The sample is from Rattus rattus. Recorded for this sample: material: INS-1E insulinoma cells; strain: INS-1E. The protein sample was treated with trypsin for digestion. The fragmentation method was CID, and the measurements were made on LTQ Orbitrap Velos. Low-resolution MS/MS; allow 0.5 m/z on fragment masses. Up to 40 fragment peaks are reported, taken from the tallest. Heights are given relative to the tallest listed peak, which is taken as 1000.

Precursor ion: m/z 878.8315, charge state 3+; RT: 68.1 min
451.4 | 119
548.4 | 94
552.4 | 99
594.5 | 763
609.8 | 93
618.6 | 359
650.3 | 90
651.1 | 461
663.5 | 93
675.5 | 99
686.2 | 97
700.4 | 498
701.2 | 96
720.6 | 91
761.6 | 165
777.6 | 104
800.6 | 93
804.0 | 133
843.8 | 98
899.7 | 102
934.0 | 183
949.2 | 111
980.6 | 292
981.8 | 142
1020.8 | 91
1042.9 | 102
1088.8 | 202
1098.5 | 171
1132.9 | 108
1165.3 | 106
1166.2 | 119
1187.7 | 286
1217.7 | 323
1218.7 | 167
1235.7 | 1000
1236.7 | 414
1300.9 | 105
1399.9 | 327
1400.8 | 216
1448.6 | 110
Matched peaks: {"980.6": "y8", "1235.7": "y11 +PGT", "618.6": "y11(2+)", "675.5": "b4", "1088.8": "b8", "1187.7": "b9 +V", "594.5": "b9(2+)", "1300.9": "b10 +I", "651.1": "b10(2+)", "1399.9": "b11 +V", "700.4": "b11(2+)", "777.6": "b13(2+) +PG", "934.0": "b16(2+) +TPD", "981.8": "y8 isotope", "1236.7": "y11 isotope", "1400.8": "b11 isotope"}
Best match: (+304.21)-GTVLLADNVIVPGTPDFLAYVR (confidence 0.90)
Modifications: an iTRAQ 8-plex tag on the N-terminus | Elemental formula: C115[13C]7H196N29[15N]O34 | Calculated mass: 2633.4735 Da | Share of listed intensity explained: 66% | Bonds covered: 8 of 21 | Neutral mass: 2633.473 Da | Order not fixed by the main ion series: G1-L4, L5-N8, P12-G13, P15-D16, F17-R22